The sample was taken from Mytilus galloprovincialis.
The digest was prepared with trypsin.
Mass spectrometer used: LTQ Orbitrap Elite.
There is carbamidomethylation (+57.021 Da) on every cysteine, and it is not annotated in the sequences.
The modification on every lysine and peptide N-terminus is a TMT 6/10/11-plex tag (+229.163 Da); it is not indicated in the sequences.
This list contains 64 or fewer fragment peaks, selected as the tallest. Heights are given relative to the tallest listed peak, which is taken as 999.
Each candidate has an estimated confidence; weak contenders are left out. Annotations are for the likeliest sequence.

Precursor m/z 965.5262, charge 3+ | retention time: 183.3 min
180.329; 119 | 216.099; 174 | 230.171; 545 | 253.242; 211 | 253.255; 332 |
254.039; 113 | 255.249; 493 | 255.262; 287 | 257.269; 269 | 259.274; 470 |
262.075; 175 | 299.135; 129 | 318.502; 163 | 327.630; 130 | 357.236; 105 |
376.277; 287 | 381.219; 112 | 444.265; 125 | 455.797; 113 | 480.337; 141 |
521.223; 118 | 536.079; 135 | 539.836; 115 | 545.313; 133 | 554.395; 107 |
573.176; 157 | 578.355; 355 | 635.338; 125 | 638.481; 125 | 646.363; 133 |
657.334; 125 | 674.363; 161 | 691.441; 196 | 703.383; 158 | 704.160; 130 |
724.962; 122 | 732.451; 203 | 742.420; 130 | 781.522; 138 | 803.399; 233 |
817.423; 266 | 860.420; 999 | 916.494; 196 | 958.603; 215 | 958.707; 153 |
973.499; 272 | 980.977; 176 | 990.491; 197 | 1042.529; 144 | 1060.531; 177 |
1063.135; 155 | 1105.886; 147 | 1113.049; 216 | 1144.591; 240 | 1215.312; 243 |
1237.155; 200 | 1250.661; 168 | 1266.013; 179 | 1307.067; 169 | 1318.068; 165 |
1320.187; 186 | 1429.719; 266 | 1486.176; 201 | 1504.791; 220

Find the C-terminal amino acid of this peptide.
It is lysine (K).

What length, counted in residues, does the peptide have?
Residues: 23.

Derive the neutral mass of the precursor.
With 1.00728 as the proton mass, (m/z − 1.00728) × 3 = 2893.557 Da.

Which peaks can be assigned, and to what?
376.277: y1 | 578.355: y3 | 691.441: y4 | 958.603: y7 | 444.265: b2 | 545.313: b3 | 674.363: b4 | 803.399: b5 | 860.420: b6 | 973.499: b7 | 1060.531: b8 | 1042.529: b8-H2O | 646.363: a4 | 230.171: tag ion

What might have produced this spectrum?
1. DVTEEGLSQTFATNTIGPLIMAK (0.99)

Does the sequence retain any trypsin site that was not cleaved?
Count: 0.